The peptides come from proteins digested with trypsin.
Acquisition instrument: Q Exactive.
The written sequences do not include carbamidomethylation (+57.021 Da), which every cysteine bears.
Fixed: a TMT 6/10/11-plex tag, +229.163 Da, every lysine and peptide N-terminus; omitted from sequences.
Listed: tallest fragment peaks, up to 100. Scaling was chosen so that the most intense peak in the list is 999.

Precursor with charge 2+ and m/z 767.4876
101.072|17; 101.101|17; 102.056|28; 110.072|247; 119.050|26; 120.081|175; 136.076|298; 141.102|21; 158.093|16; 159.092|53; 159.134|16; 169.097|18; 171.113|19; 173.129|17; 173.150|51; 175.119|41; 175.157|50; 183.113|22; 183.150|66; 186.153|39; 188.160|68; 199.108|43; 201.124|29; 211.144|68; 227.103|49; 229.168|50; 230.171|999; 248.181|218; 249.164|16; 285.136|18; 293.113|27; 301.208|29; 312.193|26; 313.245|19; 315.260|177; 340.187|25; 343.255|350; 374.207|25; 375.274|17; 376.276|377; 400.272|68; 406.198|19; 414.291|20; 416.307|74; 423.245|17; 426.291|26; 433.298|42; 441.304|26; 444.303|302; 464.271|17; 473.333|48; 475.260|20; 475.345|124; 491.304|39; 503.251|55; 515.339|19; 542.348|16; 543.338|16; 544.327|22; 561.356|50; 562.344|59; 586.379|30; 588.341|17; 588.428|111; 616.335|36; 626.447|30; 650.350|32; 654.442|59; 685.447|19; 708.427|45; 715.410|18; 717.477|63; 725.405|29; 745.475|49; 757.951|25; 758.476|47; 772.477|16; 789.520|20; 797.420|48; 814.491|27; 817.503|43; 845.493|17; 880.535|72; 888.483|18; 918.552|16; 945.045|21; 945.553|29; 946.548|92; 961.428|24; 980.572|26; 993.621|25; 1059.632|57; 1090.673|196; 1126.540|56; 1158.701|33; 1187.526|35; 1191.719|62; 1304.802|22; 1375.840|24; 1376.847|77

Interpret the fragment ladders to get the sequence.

A precursor at m/z 767.4876 with charge 2+ means a neutral mass of 1532.961 Da.

The y series is read from the C-terminus and starts from water plus a proton (19.018):
y1 376.276: +357.258 = K(+229.16)
y2 475.345: +99.069 = V
y3 588.428: +113.083 = L/I
y4 717.477: +129.049 = E
y5 880.535: +163.058 = Y
y6 993.621: +113.086 = L/I
y7 1090.673: +97.052 = P
y8 1191.719: +101.046 = T
Gap between the last y ion and the whole peptide (MH+): 342.25 = L/I with the terminal +229.16

b series, N-terminal residue first, counted from a proton (1.007):
b1 343.255: +342.248 = L/I with the terminal +229.16
b2 444.303: +101.048 = T
b4 654.442: +210.139 = a mass that would fit L/I + P
b5 817.503: +163.061 = Y
b6 946.548: +129.045 = E
b7 1059.632: +113.084 = L/I
b8 1158.701: +99.069 = V
Difference between MH+ less water and the last b ion: 357.26 = K(+229.16)

Match: LTPLYELVK, calculated mass 1532.958 Da. The ladders do not distinguish L from I.

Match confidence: 99%
Fragment assignments:
y1 376.276
y2 475.345
y3 588.428
y4 717.477
y5 880.535
y6 993.621
y7 1090.673
y8 1191.719
b1 343.255
b2 444.303
b4 654.442
b5 817.503
b6 946.548
b7 1059.632
b8 1158.701
b2-H2O 426.291
a1 315.260
a2 416.307
a4 626.447
a6 918.552
precursor-H2O²⁺ 758.476
int TPL 312.193
int PLY 374.207
int LYE 406.198
int PLYE 503.251
int PLYEL 616.335
Imm-E 102.056
Imm-Y 136.076
intact tag 230.171